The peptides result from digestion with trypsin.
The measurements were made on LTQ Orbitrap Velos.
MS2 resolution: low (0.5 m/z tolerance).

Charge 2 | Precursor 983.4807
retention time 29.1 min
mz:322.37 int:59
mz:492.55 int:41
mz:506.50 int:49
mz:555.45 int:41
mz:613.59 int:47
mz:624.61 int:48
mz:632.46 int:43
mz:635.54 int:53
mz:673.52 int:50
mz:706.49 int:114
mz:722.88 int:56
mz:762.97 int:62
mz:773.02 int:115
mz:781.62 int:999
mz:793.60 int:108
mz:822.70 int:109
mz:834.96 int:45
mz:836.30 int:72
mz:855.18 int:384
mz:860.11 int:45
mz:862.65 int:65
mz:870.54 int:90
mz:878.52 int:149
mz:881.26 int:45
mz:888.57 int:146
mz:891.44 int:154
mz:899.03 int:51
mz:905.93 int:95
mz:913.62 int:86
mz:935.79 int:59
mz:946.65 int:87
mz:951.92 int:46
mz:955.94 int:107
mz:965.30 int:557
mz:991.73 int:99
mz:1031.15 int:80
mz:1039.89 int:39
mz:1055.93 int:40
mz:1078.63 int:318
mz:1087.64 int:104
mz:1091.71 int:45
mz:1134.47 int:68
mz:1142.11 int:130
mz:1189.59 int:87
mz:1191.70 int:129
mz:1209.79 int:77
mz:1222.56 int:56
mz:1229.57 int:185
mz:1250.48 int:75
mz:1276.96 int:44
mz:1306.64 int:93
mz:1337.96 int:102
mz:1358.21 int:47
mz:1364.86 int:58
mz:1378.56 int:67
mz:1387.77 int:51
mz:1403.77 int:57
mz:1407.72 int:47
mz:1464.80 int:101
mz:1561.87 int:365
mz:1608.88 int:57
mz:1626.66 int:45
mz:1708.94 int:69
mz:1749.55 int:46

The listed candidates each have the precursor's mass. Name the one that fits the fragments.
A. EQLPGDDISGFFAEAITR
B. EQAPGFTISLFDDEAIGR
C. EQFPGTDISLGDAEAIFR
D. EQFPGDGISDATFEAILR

Final answer: C, EQFPGTDISLGDAEAIFR.

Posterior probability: 0.99
Annotation: 322.37 y2 | 506.50 y4 | 632.46 a6 | 635.54 y5 | 706.49 y6 | 781.62 y15^2 | 855.18 y16^2 | 870.54 b8-H2O | 878.52 y8 | 888.57 b8 | 991.73 y9 | 1078.63 y10 | 1191.70 y11 | 1306.64 y12 | 1407.72 y13 | 1464.80 y14 | 1561.87 y15 | 1708.94 y16